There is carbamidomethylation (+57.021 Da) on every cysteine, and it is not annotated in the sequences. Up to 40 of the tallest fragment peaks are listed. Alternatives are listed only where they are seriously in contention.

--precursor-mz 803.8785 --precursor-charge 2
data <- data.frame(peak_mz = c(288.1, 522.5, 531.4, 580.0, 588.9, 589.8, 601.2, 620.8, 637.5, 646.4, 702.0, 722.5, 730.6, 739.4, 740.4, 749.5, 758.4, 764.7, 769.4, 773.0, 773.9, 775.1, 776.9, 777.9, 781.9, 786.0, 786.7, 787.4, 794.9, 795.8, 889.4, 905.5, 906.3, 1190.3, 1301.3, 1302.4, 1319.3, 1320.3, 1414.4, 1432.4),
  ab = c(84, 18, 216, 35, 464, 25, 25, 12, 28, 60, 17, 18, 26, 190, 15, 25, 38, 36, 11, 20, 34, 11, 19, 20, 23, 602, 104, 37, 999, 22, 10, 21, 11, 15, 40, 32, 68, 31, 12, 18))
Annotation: {"905.5": "y_7", "531.4": "y_8^2+ +R", "588.9": "y_9^2+ +D", "646.4": "y_10^2+ +D", "739.4": "y_12^2+ +GE", "1319.3": "b_11", "787.4": "y_6-NH3", "1301.3": "b_11-H2O", "288.1": "y_2 or a_3", "794.9": "precursor-H2O^2+", "906.3": "y_7 13C", "1320.3": "b_11 13C"}
Proposed sequence: EGEDDRTVCKEIR
Match probability: 0.99
Competing matches: none found
Mods: only the fixed ones
Chemical formula: C63H107N21O26S
Share of listed intensity explained: 64%
Cleavages seen: 6 of 12
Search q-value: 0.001
Taxon: Mus musculus
Observed mass: 1605.742 Da
Order taken from the database: G2-E3, T7-E11, I12-R13

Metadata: Derived from Mus musculus. Experimental condition: strain: CD-1; material: seminal vesicle; health: orchidectomized; treatment: vehicle (corn oil); time: 5 days daily injection, 24 h after last dose. Proteins were proteolysed with trypsin. Source instrument: LTQ Orbitrap Velos. Expect fragment mass errors of up to 0.5 m/z.